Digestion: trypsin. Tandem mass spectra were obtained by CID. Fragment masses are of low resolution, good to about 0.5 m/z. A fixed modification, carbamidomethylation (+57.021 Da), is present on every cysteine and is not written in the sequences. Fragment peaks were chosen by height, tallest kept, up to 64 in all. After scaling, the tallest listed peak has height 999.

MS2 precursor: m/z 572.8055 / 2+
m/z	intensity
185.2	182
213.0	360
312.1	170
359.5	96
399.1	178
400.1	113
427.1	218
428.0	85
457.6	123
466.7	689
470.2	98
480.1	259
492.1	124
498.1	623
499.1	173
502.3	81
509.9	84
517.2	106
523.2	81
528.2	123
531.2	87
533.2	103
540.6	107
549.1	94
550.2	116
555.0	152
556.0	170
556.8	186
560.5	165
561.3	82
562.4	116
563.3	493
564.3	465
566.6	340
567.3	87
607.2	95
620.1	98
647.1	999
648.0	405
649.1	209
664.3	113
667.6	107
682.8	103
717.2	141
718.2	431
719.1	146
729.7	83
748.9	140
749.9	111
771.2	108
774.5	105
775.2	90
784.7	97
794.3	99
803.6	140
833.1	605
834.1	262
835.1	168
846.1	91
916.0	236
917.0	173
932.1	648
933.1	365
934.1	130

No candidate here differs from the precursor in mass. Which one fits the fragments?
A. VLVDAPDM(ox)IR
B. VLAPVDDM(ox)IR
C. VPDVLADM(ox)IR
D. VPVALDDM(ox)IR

A, which is VLVDAPDM(ox)IR. The number of matched b and y ions is 12 for A, 6 for B, 4 for C and 3 for D.

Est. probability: 0.99
Ions assigned:
- y4+, 550.2
- y5+, 647.1
- y6+, 718.2
- y6++, 359.5
- y7+, 833.1
- y8+, 932.1
- y8++, 466.7
- y9++, 523.2
- b2+, 213.0
- b3+, 312.1
- b4+, 427.1
- b5+, 498.1
- b5-H2O+, 480.1
- a4+, 399.1
- p-H2O++, 563.3
- b4+ isotope, 428.0
- b5+ isotope, 499.1
- y5+ isotope, 648.0
- y6+ isotope, 719.1
- y7+ isotope, 834.1
- y8+ isotope, 933.1